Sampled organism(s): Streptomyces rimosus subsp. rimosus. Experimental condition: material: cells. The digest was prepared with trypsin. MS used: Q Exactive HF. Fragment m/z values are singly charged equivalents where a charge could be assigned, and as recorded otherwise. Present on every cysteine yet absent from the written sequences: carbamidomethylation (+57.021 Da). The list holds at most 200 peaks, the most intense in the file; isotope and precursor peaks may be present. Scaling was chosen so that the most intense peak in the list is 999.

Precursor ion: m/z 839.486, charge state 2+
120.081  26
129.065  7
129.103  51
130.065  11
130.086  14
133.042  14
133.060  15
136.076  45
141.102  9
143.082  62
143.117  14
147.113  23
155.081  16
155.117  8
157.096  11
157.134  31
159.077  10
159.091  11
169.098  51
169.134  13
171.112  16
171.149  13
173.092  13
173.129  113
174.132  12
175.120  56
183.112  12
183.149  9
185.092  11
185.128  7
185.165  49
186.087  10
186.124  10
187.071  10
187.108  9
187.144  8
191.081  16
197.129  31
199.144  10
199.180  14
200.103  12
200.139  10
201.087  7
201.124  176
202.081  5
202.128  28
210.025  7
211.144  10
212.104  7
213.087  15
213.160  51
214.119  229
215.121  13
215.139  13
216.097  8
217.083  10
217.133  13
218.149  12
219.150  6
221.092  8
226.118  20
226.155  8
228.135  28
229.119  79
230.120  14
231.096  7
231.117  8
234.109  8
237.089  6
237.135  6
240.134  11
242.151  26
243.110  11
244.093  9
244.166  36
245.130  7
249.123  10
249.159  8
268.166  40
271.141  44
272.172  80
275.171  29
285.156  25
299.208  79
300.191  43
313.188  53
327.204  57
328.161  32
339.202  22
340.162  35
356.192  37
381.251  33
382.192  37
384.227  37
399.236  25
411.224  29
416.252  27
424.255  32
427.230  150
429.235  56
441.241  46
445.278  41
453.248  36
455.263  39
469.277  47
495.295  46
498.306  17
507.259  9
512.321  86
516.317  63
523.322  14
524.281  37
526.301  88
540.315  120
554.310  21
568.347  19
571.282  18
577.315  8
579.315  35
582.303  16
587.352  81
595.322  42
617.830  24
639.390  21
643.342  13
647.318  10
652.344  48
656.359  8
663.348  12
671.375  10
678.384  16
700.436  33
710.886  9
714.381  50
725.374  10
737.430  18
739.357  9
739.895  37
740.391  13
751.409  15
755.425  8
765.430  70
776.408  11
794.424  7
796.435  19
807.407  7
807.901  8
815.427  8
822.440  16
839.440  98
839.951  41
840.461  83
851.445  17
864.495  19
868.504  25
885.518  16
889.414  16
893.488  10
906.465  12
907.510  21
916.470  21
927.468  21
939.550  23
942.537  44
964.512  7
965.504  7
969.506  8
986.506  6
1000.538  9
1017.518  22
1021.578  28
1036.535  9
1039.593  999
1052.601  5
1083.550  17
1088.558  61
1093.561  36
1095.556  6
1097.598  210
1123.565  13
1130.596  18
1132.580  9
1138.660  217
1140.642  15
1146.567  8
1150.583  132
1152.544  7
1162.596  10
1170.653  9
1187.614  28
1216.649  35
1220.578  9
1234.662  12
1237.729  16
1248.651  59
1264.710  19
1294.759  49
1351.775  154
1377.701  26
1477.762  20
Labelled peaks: 147.113 is y1 +K; 218.149 is y2 +A; 275.171 is y3 +G; 445.278 is y5 +GI; 516.317 is y6 +A; 587.352 is y7 +A; 700.436 is y8 +I; 885.518 is y10 +GQ; 942.537 is y11 +G; 1039.593 is y12 +P; 1138.660 is y13 +V; 1237.729 is y14 +V; 1294.759 is y15 +G; 1351.775 is y16 +G; 143.082 is b2 +AA; 214.119 is b3 +A; 327.204 is b4 +I; 384.227 is b5 +G; 540.315 is b7 +GV; 639.390 is b8 +V; 129.103 is y1-H2O; 130.086 is y1-NH3; 200.139 is y2-H2O; 201.124 is y2-NH3; 186.124 is a3; 299.208 is a4; 512.321 is a7; 129.065 is internal-AG; 143.117 is internal-IG-CO; 155.081 is internal-PG; 157.096 is internal-GV; 157.134 is internal-AI-CO; 169.134 is internal-VP-CO; 171.112 is internal-IG; 171.149 is internal-VV-CO; 185.128 is internal-AI; 186.087 is internal-GQ; 197.129 is internal-VP; 199.144 is internal-VV; 200.103 is internal-AAG; 212.104 is internal-PGG; 228.135 is internal-IGG; 242.151 is internal-QI; 243.110 is internal-GGQ; 313.188 is internal-QIA; 340.162 is internal-PGGQ; 356.192 is internal-GGQI; 453.248 is internal-PGGQI; 524.281 is internal-PGGQIA; 202.128 is y2-NH3+i; 215.121 is b3+i
Putative IDs:
  AAAIGGVVPGGQIAAGIGAK | confident
Modifications: none
Explained intensity: 46%
Bond coverage: 16 of 19
Taxon: Streptomyces rimosus
Order not fixed by the main ion series: G11-Q12, G16-I17